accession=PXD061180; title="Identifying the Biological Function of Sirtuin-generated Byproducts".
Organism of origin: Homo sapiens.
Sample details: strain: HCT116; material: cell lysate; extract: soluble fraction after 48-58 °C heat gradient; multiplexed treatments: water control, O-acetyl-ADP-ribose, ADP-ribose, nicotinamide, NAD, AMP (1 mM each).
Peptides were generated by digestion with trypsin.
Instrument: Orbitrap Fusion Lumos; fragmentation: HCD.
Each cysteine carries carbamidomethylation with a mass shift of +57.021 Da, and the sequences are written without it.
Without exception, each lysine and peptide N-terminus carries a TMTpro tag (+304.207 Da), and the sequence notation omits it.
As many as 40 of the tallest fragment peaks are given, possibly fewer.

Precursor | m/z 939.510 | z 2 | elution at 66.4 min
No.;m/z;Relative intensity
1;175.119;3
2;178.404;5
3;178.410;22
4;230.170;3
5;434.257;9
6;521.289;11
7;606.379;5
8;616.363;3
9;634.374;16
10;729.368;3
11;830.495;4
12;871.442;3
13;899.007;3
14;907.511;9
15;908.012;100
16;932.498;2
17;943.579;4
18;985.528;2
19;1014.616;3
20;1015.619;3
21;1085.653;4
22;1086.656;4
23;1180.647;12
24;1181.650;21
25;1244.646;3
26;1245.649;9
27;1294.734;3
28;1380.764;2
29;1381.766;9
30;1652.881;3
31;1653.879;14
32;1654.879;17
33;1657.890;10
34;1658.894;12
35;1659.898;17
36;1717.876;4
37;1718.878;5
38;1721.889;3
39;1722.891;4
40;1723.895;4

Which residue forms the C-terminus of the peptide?
The residue is arginine (R).

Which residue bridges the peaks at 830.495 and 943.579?
The peaks are 113.084 apart, matching leucine or isoleucine (L/I) with residue mass 113.084.

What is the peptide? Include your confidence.
1. ESLPVIAAPSM[Oxidation]WTR [0.90]
2. ESLPVIAAPSMW[Oxidation]TR [0.05]
Positional isomers that this scan does not fully resolve.

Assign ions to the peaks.
175.119 y1 | 1244.646 y11 | 434.257 b1 | 521.289 b2 | 634.374 b3 | 830.495 b5 | 943.579 b6 | 1014.616 b7 | 1085.653 b8 | 729.368 y6-CH4SO | 871.442 y8-CH4SO | 1180.647 y11-CH4SO | 1380.764 y13-CH4SO | 616.363 b3-H2O | 606.379 a3 | 907.511 parent-CH4SO++ | 1015.619 b7 M+1 | 1086.656 b8 M+1

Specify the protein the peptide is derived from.
Golgi resident protein GCP60 (ACBD3, Q9H3P7), residues 364 to 377.

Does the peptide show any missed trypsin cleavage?
Count: 0.

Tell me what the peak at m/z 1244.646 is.
m/z 1244.646 corresponds to y11, i.e. the last 11 residues (PVIAAPSMWTR), charge 1+.

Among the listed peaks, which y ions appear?
y1 and y11.